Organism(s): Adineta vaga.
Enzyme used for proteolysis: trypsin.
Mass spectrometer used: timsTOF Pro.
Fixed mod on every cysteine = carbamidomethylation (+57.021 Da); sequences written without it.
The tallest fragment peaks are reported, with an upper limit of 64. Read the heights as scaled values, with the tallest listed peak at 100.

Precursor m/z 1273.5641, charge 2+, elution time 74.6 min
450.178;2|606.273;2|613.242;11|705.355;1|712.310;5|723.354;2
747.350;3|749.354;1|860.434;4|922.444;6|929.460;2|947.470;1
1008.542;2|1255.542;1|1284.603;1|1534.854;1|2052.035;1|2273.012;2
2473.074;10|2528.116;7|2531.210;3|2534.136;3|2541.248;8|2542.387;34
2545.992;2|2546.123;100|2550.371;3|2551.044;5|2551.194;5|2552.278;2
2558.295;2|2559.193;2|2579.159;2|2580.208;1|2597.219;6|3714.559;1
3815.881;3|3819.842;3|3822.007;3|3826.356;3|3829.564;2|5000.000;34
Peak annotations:
450.178 y3
613.242 y4
712.310 y5
922.444 y7
2273.012 y20
747.350 b6
860.434 b7
947.470 b8
929.460 b8-H2O
2546.123 prec
Proposed peptide: ICSICLLSGSTDDSDPIVYCDR
Reliability: low, 45%
Lower-ranked matches: ICSICLISGSTDDSDPIVYCDR (low, 45%)
Precursor neutral mass: 2545.114 Da